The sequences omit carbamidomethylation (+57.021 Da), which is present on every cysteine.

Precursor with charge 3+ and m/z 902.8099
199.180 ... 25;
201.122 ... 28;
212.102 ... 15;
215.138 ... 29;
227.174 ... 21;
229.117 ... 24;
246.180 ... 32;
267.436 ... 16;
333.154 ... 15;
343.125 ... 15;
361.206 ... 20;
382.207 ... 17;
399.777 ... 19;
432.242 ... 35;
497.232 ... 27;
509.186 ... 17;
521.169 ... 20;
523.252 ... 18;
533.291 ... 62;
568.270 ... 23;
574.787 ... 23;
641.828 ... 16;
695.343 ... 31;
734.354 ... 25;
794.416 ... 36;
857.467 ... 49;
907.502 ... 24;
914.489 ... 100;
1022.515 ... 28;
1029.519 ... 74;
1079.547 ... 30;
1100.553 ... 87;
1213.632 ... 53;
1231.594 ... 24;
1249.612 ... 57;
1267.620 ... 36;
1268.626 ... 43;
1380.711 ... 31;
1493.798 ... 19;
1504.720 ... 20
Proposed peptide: AKGFQYVLDGSTLLLADGPNITADVK (0.99)
PTMs: none | Formula: C122H196N30O39 | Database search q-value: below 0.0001 | Taxon: Flavobacterium johnsoniae | Measured neutral mass: 2705.408 Da | Stretches of unproven order: A1-Y6, S11-T12, P19-I21, V25-K26
Identified fragments:
199.180 ... 25 "LL-CO internal";
201.122 ... 28 "LD-CO internal";
212.102 ... 15 "PN internal";
215.138 ... 29 "TL internal";
227.174 ... 21 "LL internal";
229.117 ... 24 "LD internal";
246.180 ... 32 "y2";
267.436 ... 16 "none";
333.154 ... 15 "GFQ internal";
343.125 ... 15 "none";
361.206 ... 20 "y3";
382.207 ... 17 "GPNI internal";
399.777 ... 19 "none";
432.242 ... 35 "y4";
497.232 ... 27 "none";
509.186 ... 17 "none";
521.169 ... 20 "none";
523.252 ... 18 "none";
533.291 ... 62 "y5";
568.270 ... 23 "none";
574.787 ... 23 "b11-H2O++";
641.828 ... 16 "none";
695.343 ... 31 "b6";
734.354 ... 25 "none";
794.416 ... 36 "b7";
857.467 ... 49 "y8";
907.502 ... 24 "b8";
914.489 ... 100 "y9";
1022.515 ... 28 "b9";
1029.519 ... 74 "y10";
1079.547 ... 30 "b10";
1100.553 ... 87 "y11";
1213.632 ... 53 "y12";
1231.594 ... 24 "none";
1249.612 ... 57 "b12-H2O";
1267.620 ... 36 "b12";
1268.626 ... 43 "b12 isotope";
1380.711 ... 31 "b13";
1493.798 ... 19 "b14";
1504.720 ... 20 "none"

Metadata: This one is from Flavobacterium johnsoniae UW101. Recorded for this sample: strain: UW101; material: soluble fraction; extract: SDS-PAGE gel bands, trypsin digest. Digestion enzyme: trypsin. Measurements were performed with Orbitrap Fusion Lumos as the instrument.